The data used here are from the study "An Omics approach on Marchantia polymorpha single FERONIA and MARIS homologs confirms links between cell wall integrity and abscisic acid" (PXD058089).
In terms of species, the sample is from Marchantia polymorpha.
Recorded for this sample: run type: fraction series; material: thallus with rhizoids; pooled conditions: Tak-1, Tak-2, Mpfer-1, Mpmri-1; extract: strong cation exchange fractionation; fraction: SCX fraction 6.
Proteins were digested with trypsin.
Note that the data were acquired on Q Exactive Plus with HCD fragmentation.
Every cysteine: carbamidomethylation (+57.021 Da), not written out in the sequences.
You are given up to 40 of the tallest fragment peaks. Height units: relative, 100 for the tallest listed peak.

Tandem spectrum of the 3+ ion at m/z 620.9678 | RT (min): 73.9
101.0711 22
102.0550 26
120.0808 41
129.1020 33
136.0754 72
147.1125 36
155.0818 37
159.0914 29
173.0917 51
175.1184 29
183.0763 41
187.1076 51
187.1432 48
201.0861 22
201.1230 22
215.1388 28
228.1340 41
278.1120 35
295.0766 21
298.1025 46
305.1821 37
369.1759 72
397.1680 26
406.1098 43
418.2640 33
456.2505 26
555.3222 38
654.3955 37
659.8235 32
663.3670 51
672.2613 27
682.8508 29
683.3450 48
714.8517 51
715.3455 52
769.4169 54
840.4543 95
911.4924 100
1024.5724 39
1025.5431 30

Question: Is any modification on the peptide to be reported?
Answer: Yes - oxidation on M6 and oxidation on M7.

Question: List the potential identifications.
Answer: EADVQM[Oxidation]M[Oxidation]LAADVHLGTK - 99%

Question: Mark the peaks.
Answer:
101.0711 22 imm(Q)
102.0550 26 a1+
120.0808 41 none
129.1020 33 y1-H2O+
136.0754 72 none
147.1125 36 y1+
155.0818 37 none
159.0914 29 none
173.0917 51 a2+
175.1184 29 none
183.0763 41 b2-H2O+
187.1076 51 none
187.1432 48 none
201.0861 22 b2+
201.1230 22 y4-NH3++
215.1388 28 none
228.1340 41 internal-VQ
278.1120 35 none
295.0766 21 internal-M[Oxidation]M[Oxidation]
298.1025 46 b3-H2O+
305.1821 37 y3+
369.1759 72 none
397.1680 26 b4-H2O+
406.1098 43 none
418.2640 33 y4+
456.2505 26 y9++
555.3222 38 y5+
654.3955 37 y6+
659.8235 32 y12++
663.3670 51 none
672.2613 27 b6-H2O+
682.8508 29 none
683.3450 48 none
714.8517 51 y13-H2O++
715.3455 52 y13-NH3++
769.4169 54 y7+
840.4543 95 y8+
911.4924 100 y9+
1024.5724 39 y10+
1025.5431 30 none

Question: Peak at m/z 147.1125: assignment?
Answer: Ion: y1+. m/z: 147.1125. Corresponds to the last residue (K), charge 1+.

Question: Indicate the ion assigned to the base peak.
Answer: m/z 911.4924 is y9+: the last 9 residues (AADVHLGTK), charge 1+.

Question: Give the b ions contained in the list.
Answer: b2.

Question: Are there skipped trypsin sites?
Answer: No missed sites.